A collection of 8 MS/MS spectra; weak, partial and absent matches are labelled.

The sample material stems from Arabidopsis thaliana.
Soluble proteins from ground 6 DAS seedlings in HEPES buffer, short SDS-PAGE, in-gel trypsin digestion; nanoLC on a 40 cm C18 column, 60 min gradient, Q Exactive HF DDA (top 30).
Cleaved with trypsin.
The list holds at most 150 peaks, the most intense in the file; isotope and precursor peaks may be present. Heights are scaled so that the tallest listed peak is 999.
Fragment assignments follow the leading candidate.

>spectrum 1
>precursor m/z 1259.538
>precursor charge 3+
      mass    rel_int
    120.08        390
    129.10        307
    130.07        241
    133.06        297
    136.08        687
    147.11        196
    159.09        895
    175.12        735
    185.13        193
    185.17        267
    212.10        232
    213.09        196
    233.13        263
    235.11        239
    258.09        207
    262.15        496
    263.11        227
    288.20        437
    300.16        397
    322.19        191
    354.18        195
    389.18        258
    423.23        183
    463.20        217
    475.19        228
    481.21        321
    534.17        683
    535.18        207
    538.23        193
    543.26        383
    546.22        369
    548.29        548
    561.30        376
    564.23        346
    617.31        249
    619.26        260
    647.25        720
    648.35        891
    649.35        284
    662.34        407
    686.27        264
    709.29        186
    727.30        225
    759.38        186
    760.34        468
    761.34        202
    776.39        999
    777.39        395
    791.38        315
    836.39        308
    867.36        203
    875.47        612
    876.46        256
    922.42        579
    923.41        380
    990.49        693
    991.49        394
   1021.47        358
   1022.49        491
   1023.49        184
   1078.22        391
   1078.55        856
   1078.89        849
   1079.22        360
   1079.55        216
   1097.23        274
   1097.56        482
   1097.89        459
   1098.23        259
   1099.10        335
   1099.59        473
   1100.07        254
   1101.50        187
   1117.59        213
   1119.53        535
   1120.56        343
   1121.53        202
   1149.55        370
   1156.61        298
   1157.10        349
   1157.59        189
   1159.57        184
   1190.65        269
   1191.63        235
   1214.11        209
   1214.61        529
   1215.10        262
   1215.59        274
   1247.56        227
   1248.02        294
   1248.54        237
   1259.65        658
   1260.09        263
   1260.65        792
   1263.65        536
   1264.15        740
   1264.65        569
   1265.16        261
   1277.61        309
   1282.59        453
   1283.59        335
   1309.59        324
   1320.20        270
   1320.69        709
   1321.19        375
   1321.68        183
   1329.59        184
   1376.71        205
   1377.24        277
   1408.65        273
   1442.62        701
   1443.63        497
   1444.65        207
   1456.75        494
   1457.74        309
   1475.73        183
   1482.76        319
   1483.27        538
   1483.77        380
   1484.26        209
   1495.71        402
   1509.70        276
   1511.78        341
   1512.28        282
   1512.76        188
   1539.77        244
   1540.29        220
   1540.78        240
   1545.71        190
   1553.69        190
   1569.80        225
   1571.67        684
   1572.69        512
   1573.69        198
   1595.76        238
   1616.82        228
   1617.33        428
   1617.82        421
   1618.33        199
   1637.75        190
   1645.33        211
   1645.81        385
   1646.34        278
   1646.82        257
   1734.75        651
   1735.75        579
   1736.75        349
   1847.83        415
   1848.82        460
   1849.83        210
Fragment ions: 120.08 [immonium F]; 136.08 [immonium Y]; 175.12 [y1]; 235.11 [a2]; 263.11 [b2]; 288.20 [y2]; 475.19 [b4-H2O]; 534.17 [PC[+57.0215]M[+15.9949]E internal]; 535.18 [PC[+57.0215]M[+15.9949]E internal M+1]; 546.22 [b5-H2O]; 561.30 [y5]; 564.23 [b5]; 647.25 [PC[+57.0215]M[+15.9949]EI internal]; 709.29 [b6-H2O]; 727.30 [b6]; 759.38 [y7-NH3]; 760.34 [PC[+57.0215]M[+15.9949]EIL internal]; 761.34 [PC[+57.0215]M[+15.9949]EIL internal M+1]; 776.39 [y7]; 777.39 [y7 M+1]; 867.36 [b8-H2O]; 875.47 [y8]; 990.49 [y9]; 991.49 [y9 M+1]; 1119.53 [y10]; 1282.59 [y11]; 1283.59 [y11 M+1]; 1442.62 [y12]; 1443.63 [y12 M+1]; 1571.67 [y13]; 1572.69 [y13 M+1]; 1573.69 [y13 M+2]; 1734.75 [y14]; 1735.75 [y14 M+1]; 1736.75 [y14 M+2]; 1847.83 [y15]; 1848.82 [y15 M+1]; 1849.83 [y15 M+2]
Top candidate: DFETAYSASFYPC[+57.0215]M[+15.9949]EILYEC[+57.0215]YEDVQSGSEIR as its M+1 isotope
Certainty: confident, 98%
Modifications: carbamidomethylation on C13, oxidation on M14 and carbamidomethylation on C20 | Theoretical neutral mass: 3774.5688 Da | Intensity explained: 31% | Protein's organism: Arabidopsis thaliana | Observed mass: 3775.592 Da (M+1 peak)

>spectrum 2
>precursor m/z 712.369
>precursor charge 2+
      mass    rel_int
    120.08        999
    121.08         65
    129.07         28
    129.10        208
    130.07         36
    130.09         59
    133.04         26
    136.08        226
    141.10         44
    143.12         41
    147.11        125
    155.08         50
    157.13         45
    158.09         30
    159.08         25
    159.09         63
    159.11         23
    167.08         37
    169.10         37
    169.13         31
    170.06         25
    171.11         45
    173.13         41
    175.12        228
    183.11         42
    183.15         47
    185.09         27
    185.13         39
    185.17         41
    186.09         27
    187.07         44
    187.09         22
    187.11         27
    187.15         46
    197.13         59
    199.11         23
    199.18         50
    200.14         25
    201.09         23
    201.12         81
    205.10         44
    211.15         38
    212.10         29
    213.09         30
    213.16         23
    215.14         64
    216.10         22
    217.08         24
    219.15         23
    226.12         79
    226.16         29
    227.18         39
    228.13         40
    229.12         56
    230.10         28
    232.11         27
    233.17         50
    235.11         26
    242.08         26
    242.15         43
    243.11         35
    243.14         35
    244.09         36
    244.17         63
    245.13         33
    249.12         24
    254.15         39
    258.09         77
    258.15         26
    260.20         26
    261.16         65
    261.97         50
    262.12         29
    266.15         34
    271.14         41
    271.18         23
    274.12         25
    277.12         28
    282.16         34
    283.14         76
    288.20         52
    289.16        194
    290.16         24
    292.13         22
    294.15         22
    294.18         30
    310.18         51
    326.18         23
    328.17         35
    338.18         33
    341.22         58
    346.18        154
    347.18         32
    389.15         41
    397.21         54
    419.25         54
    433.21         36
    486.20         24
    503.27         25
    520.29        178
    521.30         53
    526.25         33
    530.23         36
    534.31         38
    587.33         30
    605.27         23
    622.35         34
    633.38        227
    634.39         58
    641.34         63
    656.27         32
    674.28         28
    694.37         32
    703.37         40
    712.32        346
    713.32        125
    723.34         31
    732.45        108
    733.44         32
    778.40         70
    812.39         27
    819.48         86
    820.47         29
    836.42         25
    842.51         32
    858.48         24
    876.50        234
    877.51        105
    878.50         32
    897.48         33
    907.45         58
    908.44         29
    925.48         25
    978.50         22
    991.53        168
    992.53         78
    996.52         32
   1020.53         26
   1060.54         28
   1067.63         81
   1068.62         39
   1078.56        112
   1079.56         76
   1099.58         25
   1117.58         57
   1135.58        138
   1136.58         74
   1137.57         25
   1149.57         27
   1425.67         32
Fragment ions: 120.08 [immonium F]; 121.08 [immonium F M+1]; 158.09 [y1-NH3]; 159.11 [SV-CO internal]; 169.10 [SV-H2O internal]; 175.12 [y1]; 185.17 [VI-CO internal]; 187.11 [SV internal]; 187.15 [IT-CO internal]; 197.13 [IT-H2O internal]; 205.10 [FG internal]; 213.16 [VI internal]; 215.14 [IT internal]; 261.16 [a2]; 271.14 [b2-H2O]; 271.18 [y2-NH3]; 274.12 [FGS-H2O internal]; 288.20 [y2]; 289.16 [b2]; 290.16 [b2 M+1]; 292.13 [FGS internal]; 328.17 [b3-H2O]; 346.18 [b3]; 347.18 [b3 M+1]; 419.25 [y3]; 433.21 [b4]; 503.27 [y4-NH3]; 520.29 [y4]; 521.30 [y4 M+1]; 530.23 [b5-H2O]; 605.27 [b6]; 633.38 [y5]; 634.39 [y5 M+1]; 674.28 [b7-H2O]; 703.37 [precursor-H2O++]; 732.45 [y6]; 819.48 [y7]; 876.50 [y8]; 877.51 [y8 M+1]; 991.53 [y9]; 992.53 [y9 M+1]; 1060.54 [y10-H2O]; 1078.56 [y10]; 1079.56 [y10 M+1]; 1117.58 [y11-H2O]; 1135.58 [y11]; 1136.58 [y11 M+1]
Top candidate: [+27.9949]-IFGSDGSVITMLR
Certainty: leaning, 75%
Observed mass: 1422.723 Da

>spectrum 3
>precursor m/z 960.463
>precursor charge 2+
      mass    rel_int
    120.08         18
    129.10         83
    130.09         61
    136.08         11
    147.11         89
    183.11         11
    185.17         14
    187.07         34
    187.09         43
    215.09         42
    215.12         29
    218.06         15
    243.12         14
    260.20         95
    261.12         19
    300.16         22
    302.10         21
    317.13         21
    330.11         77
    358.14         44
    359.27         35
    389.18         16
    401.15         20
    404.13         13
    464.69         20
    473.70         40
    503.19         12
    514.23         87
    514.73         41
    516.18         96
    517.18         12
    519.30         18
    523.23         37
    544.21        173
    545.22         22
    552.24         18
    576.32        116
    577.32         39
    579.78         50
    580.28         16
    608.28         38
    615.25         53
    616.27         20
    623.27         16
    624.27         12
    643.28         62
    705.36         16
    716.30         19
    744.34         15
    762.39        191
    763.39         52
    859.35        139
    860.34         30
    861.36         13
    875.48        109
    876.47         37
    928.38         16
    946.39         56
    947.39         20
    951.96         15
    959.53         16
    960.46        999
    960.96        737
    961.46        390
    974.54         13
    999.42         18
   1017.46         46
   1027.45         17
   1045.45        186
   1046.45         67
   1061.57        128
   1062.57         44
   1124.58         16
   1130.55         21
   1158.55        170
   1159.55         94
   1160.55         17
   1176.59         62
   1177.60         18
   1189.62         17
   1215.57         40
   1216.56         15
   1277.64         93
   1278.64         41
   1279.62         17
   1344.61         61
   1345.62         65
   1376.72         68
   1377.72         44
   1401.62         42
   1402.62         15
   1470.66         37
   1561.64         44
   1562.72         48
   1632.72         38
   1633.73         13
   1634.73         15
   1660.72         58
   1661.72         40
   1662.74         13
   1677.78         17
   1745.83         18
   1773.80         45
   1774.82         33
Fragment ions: 129.10 [y1-H2O]; 130.09 [y1-NH3]; 147.11 [y1]; 187.07 [AD internal]; 218.06 [GC[+57.0215] internal]; 243.12 [b2-H2O]; 260.20 [y2]; 261.12 [b2]; 300.16 [IGE internal]; 317.13 [GC[+57.0215]V internal]; 358.14 [b3]; 359.27 [y3]; 404.13 [GEGC[+57.0215] internal]; 519.30 [y4]; 544.21 [b5]; 545.22 [b5 M+1]; 576.32 [y5]; 577.32 [y5 M+1]; 643.28 [b6]; 705.36 [y6]; 744.34 [b7]; 762.39 [y7]; 763.39 [y7 M+1]; 859.35 [b8]; 875.48 [y8]; 928.38 [b9-H2O]; 946.39 [b9]; 947.39 [b9 M+1]; 951.96 [precursor-NH3++]; 960.46 [precursor++]; 960.96 [precursor++ M+1]; 961.46 [precursor++ M+2]; 974.54 [y9]; 1017.46 [a10]; 1027.45 [b10-H2O]; 1045.45 [b10]; 1046.45 [b10 M+1]; 1061.57 [y10]; 1130.55 [a11]; 1158.55 [b11]; 1159.55 [b11 M+1]; 1160.55 [b11 M+2]; 1176.59 [y11]; 1177.60 [y11 M+1]; 1215.57 [b12]; 1277.64 [y12]; 1278.64 [y12 M+1]; 1344.61 [b13]; 1345.62 [b13 M+1]; 1376.72 [y13]; 1377.72 [y13 M+1]; 1401.62 [b14]; 1402.62 [b14 M+1]; 1561.64 [b15]; 1632.72 [a16]; 1633.73 [a16 M+1]; 1634.73 [a16 M+2]; 1660.72 [b16]; 1661.72 [b16 M+1]; 1745.83 [a17]; 1773.80 [b17]
Top candidate: M[+15.9949]LD[-18.0106]ADVTDSVIGEGC[+57.0215]VIK
Certainty: leaning, 75%
Runners-up: M[+15.9949]LDAD[-18.0106]VTDSVIGEGC[+57.0215]VIK - doubtful, 10%
The peaks do not settle the modification site.
Observed mass: 1918.911 Da

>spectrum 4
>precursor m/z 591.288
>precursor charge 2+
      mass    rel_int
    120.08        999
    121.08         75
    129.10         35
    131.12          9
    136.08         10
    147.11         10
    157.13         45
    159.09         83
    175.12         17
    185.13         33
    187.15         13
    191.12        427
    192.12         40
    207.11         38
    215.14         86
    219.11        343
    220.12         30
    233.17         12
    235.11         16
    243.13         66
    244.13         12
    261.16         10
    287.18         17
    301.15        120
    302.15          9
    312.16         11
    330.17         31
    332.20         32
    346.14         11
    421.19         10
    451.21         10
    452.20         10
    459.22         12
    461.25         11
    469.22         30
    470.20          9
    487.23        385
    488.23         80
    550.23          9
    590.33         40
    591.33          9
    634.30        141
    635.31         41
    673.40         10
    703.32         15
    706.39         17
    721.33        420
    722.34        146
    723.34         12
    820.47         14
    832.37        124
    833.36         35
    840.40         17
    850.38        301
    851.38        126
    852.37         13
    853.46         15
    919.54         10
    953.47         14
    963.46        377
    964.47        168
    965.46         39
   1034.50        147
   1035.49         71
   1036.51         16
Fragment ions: 120.08 [immonium F]; 121.08 [immonium F M+1]; 129.10 [y1-H2O]; 147.11 [y1]; 157.13 [AL-CO internal]; 159.09 [immonium W]; 185.13 [AL internal]; 191.12 [a2]; 192.12 [a2 M+1]; 207.11 [SF-CO internal]; 215.14 [LE-CO internal]; 219.11 [b2]; 220.12 [b2 M+1]; 235.11 [SF internal]; 243.13 [LE internal]; 301.15 [y3]; 302.15 [y3 M+1]; 312.16 [LES-H2O internal]; 330.17 [LES internal]; 332.20 [b3]; 421.19 [SFW internal]; 469.22 [y4-H2O]; 470.20 [y4-NH3]; 487.23 [y4]; 488.23 [y4 M+1]; 550.23 [ESFW internal]; 634.30 [y5]; 635.31 [y5 M+1]; 703.32 [y6-H2O]; 721.33 [y6]; 722.34 [y6 M+1]; 723.34 [y6 M+2]; 832.37 [y7-H2O]; 833.36 [y7-H2O M+1]; 850.38 [y7]; 851.38 [y7 M+1]; 963.46 [y8]; 964.47 [y8 M+1]; 1034.50 [y9]; 1035.49 [y9 M+1]
Top candidate: FALESFWD[-18.0106]GK
Certainty: fairly confident, 85%
Modifications: dehydration on D8 | Theoretical neutral mass: 1180.5553 Da | Intensity explained: 93% | Observed mass: 1180.561 Da

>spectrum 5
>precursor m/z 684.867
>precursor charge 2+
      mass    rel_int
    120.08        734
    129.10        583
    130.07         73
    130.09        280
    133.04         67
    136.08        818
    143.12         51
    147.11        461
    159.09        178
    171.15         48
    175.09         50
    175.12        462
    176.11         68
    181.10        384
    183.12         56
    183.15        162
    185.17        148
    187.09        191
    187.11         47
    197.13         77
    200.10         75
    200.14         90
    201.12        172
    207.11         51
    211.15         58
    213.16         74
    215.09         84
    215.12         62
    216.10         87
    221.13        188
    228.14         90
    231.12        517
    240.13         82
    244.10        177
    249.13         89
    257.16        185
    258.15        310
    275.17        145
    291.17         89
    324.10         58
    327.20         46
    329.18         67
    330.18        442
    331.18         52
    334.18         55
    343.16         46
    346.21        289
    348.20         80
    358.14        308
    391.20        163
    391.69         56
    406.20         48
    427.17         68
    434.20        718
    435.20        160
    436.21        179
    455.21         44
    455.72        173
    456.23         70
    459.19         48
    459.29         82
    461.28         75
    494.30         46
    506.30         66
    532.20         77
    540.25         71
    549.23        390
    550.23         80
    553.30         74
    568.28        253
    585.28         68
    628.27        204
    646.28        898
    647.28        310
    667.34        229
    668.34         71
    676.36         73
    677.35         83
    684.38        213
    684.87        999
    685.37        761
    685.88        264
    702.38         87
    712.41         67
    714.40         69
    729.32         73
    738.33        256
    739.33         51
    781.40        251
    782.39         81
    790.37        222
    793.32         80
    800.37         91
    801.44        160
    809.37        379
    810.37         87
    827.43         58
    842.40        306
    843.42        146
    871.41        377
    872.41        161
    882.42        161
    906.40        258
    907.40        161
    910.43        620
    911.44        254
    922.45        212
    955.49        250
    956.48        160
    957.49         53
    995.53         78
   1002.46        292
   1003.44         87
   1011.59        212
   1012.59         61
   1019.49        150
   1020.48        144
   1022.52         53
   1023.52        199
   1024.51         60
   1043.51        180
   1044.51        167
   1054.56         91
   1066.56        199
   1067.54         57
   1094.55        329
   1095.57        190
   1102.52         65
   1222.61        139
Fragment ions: 129.10 [y1-H2O]; 130.09 [y1-NH3]; 147.11 [y1]; 197.13 [b2-CH4SO]; 257.16 [y2-H2O]; 258.15 [y2-NH3]; 275.17 [y2]; 327.20 [IVN internal]; 329.18 [y3-NH3]; 343.16 [VNE internal]; 346.21 [y3]; 358.14 [b3]; 459.29 [y4]; 506.30 [y9++]; 553.30 [PIVNE internal]; 568.28 [b5]; 667.34 [b6]; 668.34 [b6 M+1]; 676.36 [precursor-NH3++]; 684.87 [precursor++]; 685.37 [precursor++ M+1]; 685.88 [precursor++ M+2]; 702.38 [y6]; 781.40 [b7]; 801.44 [y7]; 910.43 [b8]; 911.44 [b8 M+1]; 995.53 [a9]; 1011.59 [y9]; 1012.59 [y9 M+1]; 1023.52 [b9]; 1066.56 [a10]; 1094.55 [b10]; 1095.57 [b10 M+1]; 1222.61 [b11]
Top candidate: M[+15.9949]ID[-18.0106]PIVNELAQK
Certainty: fairly confident, 90%
Modifications: oxidation on M1 and dehydration on D3 | Theoretical neutral mass: 1367.7119 Da | Intensity explained: 35% | Observed mass: 1367.719 Da

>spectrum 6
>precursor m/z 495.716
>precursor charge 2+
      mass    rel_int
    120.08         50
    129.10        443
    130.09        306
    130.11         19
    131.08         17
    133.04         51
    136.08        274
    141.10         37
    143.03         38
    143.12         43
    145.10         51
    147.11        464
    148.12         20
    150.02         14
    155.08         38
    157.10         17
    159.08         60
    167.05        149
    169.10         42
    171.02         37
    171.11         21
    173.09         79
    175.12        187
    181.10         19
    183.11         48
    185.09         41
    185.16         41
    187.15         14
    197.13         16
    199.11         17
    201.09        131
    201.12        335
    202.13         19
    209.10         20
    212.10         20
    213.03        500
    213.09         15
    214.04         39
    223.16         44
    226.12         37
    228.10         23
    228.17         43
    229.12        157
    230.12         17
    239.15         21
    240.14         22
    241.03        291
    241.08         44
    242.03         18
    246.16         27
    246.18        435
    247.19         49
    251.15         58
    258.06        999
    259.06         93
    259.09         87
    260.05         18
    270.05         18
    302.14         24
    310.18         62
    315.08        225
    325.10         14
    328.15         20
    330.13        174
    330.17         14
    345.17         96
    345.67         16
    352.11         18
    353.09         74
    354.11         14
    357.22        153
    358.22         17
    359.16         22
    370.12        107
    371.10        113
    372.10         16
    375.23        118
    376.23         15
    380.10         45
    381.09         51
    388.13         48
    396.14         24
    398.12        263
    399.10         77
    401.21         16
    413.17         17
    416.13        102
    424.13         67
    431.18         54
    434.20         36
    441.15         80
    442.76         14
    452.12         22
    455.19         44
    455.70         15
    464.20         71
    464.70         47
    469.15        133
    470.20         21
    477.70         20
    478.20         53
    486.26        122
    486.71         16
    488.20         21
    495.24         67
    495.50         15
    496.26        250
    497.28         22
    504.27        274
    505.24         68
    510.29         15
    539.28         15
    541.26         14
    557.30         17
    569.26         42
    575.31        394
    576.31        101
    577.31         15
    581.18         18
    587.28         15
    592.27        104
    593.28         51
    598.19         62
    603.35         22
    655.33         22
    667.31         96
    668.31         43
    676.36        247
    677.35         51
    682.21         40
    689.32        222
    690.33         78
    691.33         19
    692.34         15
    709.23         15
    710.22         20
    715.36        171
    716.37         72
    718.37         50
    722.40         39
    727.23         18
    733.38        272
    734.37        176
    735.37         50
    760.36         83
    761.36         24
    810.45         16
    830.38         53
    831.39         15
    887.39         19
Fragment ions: 129.10 [y1-H2O]; 130.09 [y1-NH3]; 130.11 [y1-H2O M+1]; 131.08 [GT-CO internal]; 133.04 [a1]; 145.10 [TA-CO internal]; 147.11 [y1]; 148.12 [y1 M+1]; 155.08 [TA-H2O internal]; 159.08 [GT internal]; 173.09 [TA internal]; 201.09 [AE internal]; 201.12 [EV-CO internal]; 202.13 [EV-CO internal M+1]; 212.10 [GTA-H2O internal]; 228.17 [y2-H2O]; 229.12 [EV internal]; 230.12 [GTA internal]; 241.03 [b2-NH3]; 241.08 [EE-H2O internal]; 242.03 [b2-NH3 M+1]; 246.18 [y2]; 247.19 [y2 M+1]; 258.06 [b2]; 259.06 [b2 M+1]; 259.09 [EE internal]; 302.14 [TAE internal]; 315.08 [b3]; 330.13 [AEE internal]; 330.17 [y6-NH3++]; 357.22 [y3-H2O]; 358.22 [y3-H2O M+1]; 359.16 [GTAE internal]; 388.13 [a4]; 398.12 [b4-H2O]; 399.10 [b4-NH3]; 416.13 [b4]; 431.18 [TAEE internal]; 469.15 [b5-H2O]; 486.26 [y4-H2O]; 486.71 [precursor-H2O++]; 504.27 [y4]; 557.30 [y5-H2O]; 575.31 [y5]; 576.31 [y5 M+1]; 598.19 [b6-H2O]; 676.36 [y6]; 677.35 [y6 M+1]; 715.36 [y7-H2O]; 716.37 [y7-H2O M+1]; 727.23 [b7-H2O]; 733.38 [y7]; 734.37 [y7 M+1]; 735.37 [y7 M+2]
Top candidate: C[+57.0215]N[-17.0265]GTAEEVK
Certainty: fairly confident, 90%
Modifications: carbamidomethylation on C1 and ammonia loss on N2 | Theoretical neutral mass: 989.4124 Da | Intensity explained: 61% | Protein's organism: Arabidopsis thaliana | Observed mass: 989.417 Da

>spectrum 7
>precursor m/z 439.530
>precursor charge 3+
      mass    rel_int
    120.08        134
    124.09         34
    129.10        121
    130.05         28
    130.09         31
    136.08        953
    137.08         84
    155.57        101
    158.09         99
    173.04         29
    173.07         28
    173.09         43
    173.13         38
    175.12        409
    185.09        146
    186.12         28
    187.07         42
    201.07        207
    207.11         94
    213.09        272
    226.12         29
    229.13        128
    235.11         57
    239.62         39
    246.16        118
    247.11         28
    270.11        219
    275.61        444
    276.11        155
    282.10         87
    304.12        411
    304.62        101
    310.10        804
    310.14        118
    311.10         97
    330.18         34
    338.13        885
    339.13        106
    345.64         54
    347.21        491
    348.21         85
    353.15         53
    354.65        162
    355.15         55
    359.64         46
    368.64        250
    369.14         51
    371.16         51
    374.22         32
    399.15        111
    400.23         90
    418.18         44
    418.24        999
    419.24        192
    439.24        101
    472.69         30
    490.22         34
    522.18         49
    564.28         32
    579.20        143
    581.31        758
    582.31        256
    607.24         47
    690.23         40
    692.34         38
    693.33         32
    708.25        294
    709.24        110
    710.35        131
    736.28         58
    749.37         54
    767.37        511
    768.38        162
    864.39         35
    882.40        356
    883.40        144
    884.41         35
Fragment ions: none made
Top candidate: no confident match
Observed mass: 1315.568 Da

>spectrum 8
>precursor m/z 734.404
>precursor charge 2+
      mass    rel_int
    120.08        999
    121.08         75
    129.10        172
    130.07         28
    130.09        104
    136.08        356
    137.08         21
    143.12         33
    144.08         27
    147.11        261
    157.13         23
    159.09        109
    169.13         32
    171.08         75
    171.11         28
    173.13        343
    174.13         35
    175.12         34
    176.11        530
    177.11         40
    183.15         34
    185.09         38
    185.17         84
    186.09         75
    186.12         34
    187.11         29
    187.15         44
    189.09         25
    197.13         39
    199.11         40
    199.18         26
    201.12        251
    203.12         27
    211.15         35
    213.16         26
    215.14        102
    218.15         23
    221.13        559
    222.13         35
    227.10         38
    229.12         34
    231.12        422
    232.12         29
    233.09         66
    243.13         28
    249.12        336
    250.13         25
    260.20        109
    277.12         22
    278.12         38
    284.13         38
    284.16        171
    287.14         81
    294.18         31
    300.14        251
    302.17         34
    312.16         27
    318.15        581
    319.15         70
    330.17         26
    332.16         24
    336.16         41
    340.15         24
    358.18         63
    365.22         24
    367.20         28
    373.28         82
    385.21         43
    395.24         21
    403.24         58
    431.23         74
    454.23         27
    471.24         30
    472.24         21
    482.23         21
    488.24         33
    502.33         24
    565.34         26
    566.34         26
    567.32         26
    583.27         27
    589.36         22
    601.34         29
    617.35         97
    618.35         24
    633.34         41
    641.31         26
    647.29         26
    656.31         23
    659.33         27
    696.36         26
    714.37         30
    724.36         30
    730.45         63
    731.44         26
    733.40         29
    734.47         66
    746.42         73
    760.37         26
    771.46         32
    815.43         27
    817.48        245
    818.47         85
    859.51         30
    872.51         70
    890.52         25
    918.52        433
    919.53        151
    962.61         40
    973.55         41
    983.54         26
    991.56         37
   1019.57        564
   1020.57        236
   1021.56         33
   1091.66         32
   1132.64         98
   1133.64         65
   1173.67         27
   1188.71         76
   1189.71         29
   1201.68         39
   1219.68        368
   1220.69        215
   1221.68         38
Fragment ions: 120.08 [immonium F]; 121.08 [immonium F M+1]; 129.10 [y1-H2O]; 130.09 [y1-NH3]; 147.11 [y1]; 171.08 [TS-H2O internal]; 173.13 [SL-CO internal]; 174.13 [SL-CO internal M+1]; 187.15 [LT-CO internal]; 189.09 [TS internal]; 197.13 [LT-H2O internal]; 201.12 [SL internal]; 215.14 [LT internal]; 221.13 [a2]; 222.13 [a2 M+1]; 229.12 [LS[+27.9949] internal]; 231.12 [b2-H2O]; 232.12 [b2-H2O M+1]; 243.13 [EL internal]; 249.12 [b2]; 250.13 [b2 M+1]; 260.20 [y2]; 284.16 [TSL-H2O internal]; 302.17 [TSL internal]; 318.15 [b3-H2O]; 319.15 [b3-H2O M+1]; 336.16 [b3]; 373.28 [y3]; 431.23 [b4-H2O]; 471.24 [LS[+27.9949]EL internal]; 502.33 [y4]; 601.34 [y11-H2O++]; 617.35 [y5]; 618.35 [y5 M+1]; 633.34 [b6-H2O]; 730.45 [y6]; 731.44 [y6 M+1]; 817.48 [y7]; 818.47 [y7 M+1]; 918.52 [y8]; 919.53 [y8 M+1]; 1019.57 [y9]; 1020.57 [y9 M+1]; 1132.64 [y10]; 1133.64 [y10 M+1]; 1201.68 [y11-H2O]; 1219.68 [y11]; 1220.69 [y11 M+1]; 1221.68 [y11 M+2]
Top candidate: FTSLTTSLS[+27.9949]ELLK
Certainty: fairly confident, 90%
Modifications: formylation on S9 | Theoretical neutral mass: 1466.7868 Da | Intensity explained: 68% | Observed mass: 1466.793 Da